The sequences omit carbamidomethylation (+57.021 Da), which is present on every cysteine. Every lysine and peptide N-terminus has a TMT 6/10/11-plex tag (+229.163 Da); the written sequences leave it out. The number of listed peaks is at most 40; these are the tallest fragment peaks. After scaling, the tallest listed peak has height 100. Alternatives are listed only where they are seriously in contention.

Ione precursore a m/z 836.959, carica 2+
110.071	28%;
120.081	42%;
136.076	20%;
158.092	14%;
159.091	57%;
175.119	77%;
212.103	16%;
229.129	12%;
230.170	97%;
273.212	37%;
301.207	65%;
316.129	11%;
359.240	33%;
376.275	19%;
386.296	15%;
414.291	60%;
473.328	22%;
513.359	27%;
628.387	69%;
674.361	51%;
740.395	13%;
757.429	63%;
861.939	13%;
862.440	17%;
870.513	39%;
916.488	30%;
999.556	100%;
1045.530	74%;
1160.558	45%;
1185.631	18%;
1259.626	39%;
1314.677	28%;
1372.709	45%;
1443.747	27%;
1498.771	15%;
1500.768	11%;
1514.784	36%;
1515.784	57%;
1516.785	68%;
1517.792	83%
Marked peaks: [(175.12, "y1 +R"), (359.24, "y3 +IA"), (674.36, "y5 +WE"), (916.49, "y7 +LE"), (1045.53, "y8 +E"), (1160.56, "y9 +D"), (1259.63, "y10 +V"), (1372.71, "y11 +L"), (301.21, "b1 +A"), (414.29, "b2 +L"), (513.36, "b3 +V"), (628.39, "b4 +D"), (757.43, "b5 +E"), (870.51, "b6 +L"), (999.56, "b7 +E"), (1185.63, "b8 +W"), (1314.68, "b9 +E"), (158.09, "y1-17"), (229.13, "y2-17"), (273.21, "a1"), (386.30, "a2"), (316.13, "internal EW"), (159.09, "immonium W"), (230.17, "intact tag")]
Candidate: ALVDELEWEIAR (99%)
Elemental formula: C73[13C]4H122N17[15N]O23
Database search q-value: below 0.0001
Organism: Mus musculus
Precursor neutral mass: 1671.903 Da

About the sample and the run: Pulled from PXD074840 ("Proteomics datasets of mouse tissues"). Sample organism: Mus musculus. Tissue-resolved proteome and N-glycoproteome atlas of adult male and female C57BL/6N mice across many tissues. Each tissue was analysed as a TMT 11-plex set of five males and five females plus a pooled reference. Recorded for this sample: strain: C57BL/6N; sex: male and female mixed in TMT set. The protein sample was treated with trypsin for digestion. Fragmentation: HCD; instrument: Orbitrap Exploris 240.